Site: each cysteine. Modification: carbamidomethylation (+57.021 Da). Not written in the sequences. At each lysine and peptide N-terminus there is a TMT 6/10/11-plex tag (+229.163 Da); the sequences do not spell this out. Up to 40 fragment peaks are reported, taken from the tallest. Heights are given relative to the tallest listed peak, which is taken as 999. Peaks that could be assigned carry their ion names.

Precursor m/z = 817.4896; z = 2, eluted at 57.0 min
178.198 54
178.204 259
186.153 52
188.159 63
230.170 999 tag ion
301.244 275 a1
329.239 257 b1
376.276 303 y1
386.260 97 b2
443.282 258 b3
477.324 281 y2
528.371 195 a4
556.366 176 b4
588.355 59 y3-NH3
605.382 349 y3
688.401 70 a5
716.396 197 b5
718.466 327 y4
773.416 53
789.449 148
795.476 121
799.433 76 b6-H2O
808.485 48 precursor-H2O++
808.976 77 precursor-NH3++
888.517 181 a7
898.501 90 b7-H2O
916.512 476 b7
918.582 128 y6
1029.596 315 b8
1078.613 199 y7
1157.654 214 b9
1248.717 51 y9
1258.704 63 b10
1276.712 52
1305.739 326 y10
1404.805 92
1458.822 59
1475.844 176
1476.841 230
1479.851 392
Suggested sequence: VGGICTVIQTK
Chance of being right: 99%
Mods: only the fixed ones; Share of listed intensity explained: 78%; Residues the ladder does not order: T6-V7

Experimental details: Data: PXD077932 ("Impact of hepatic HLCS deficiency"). The sample originates from Mus musculus. Protease used: trypsin. MS2 spectra: HCD, acquired on Orbitrap Fusion Lumos.